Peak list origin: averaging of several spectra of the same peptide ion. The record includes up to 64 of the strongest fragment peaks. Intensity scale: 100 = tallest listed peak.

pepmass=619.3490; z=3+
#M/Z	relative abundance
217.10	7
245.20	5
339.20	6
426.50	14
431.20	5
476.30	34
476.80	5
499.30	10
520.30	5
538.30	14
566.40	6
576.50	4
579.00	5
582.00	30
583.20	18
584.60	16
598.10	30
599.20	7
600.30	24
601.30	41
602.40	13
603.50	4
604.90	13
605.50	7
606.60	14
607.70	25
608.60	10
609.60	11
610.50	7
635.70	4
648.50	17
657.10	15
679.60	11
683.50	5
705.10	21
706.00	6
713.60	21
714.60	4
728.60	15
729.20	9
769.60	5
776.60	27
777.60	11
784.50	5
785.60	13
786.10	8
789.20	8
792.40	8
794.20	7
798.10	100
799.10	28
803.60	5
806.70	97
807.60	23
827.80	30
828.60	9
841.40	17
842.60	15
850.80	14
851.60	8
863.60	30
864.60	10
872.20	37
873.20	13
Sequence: IMGELTGFRPVRPQVR
Estimated confidence: high
PTMs: none
Elemental formula: C82H138N26O21S
Bonds covered: 9 of 15
Protein match: D-amino-acid oxidase (Dao, O35078)
Position in protein: 274-289
Residues whose order the peaks leave open: G3-E4, G7-R9, P10-V11, P13-V15
Marked peaks: 217.10 (a2); 245.20 (b2); 426.50 (y7++); 431.20 (b4); 476.30 (y12+++); 499.30 (y4); 538.30 (y14+++); 582.00 (y15+++); 601.30 (b11++); 606.60 (y10++); 657.10 (y11++); 679.60 (b12++); 713.60 (y12++); 806.70 (y14++); 841.40 (b15++); 872.20 (y15++)

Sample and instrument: Sampled organism(s): Rattus norvegicus. The fragments were produced by CID. Low-resolution MS/MS; allow 0.5 m/z on fragment masses.